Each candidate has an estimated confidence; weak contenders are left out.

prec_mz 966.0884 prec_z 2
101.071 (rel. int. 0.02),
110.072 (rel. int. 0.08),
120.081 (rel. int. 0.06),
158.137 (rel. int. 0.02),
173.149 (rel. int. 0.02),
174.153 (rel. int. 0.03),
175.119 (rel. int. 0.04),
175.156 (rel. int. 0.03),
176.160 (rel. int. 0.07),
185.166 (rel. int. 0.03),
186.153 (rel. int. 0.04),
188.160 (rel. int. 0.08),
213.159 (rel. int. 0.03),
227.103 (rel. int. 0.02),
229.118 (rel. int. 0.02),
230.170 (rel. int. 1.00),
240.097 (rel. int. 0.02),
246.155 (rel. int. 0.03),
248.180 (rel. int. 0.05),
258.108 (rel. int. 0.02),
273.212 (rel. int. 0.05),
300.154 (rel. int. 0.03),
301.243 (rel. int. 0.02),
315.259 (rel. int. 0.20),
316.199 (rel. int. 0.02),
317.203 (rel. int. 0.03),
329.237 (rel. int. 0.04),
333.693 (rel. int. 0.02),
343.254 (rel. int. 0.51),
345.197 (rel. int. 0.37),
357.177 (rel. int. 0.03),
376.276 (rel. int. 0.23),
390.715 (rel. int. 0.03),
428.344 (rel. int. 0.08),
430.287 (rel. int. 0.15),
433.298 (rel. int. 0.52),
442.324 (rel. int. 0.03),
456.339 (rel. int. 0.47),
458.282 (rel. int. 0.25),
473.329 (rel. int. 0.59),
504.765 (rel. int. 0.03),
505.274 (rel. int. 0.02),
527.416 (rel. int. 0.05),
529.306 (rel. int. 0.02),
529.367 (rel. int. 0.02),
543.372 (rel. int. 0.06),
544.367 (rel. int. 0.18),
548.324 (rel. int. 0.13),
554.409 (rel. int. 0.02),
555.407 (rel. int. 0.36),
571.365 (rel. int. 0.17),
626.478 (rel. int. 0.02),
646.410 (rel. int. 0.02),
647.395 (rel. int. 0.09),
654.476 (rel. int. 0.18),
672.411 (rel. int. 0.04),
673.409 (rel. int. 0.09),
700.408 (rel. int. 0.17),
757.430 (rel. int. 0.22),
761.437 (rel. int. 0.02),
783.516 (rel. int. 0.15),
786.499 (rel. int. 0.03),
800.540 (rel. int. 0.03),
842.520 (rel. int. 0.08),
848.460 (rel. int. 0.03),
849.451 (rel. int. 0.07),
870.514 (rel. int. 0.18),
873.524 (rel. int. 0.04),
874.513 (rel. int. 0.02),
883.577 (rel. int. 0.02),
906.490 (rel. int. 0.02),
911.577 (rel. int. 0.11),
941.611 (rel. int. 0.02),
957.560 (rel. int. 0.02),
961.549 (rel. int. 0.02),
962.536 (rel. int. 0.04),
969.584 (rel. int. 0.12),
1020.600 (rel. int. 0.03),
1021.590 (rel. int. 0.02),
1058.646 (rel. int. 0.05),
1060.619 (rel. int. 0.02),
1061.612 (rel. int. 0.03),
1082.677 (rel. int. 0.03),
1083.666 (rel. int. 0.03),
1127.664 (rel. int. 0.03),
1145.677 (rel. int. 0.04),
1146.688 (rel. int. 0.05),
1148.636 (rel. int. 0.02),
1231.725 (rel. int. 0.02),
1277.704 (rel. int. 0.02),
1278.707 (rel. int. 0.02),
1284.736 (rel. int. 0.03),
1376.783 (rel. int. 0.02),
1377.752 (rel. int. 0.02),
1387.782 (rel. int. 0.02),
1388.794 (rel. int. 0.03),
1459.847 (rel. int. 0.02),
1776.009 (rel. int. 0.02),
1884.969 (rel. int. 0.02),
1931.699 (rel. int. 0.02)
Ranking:
* [TMT6plex]-LIVVEQFSLEAPK[TMT6plex] [confident]
Mods: a TMT 6/10/11-plex tag on the N-terminus and a TMT 6/10/11-plex tag on K13
Calculated monoisotopic mass: 1930.1545 Da
Intensity explained: 54%
Bonds covered: 12 of 12
Residues the ladder does not order: none
Peak assignments: 101.071 [imm. Q] | 120.081 [imm. F] | 185.166 [IV-CO internal] | 213.159 [IV internal] | 229.118 [VE internal] | 230.170 [whole tag] | 240.097 [EQ-H2O internal] | 258.108 [EQ internal] | 315.259 [a1] | 343.254 [b1] | 357.177 [VEQ internal] | 376.276 [y1] | 428.344 [a2] | 456.339 [b2] | 473.329 [y2] | 527.416 [a3] | 544.367 [y3] | 555.407 [b3] | 626.478 [a4] | 654.476 [b4] | 673.409 [y4] | 783.516 [b5] | 786.499 [y5] | 873.524 [y6] | 883.577 [a6] | 911.577 [b6] | 1020.600 [y7] | 1058.646 [b7] | 1127.664 [b8-H2O] | 1145.677 [b8] | 1146.688 [b8 isotope] | 1277.704 [y9] | 1278.707 [y9 isotope]

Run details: Cleaved with trypsin. Fragmentation = HCD.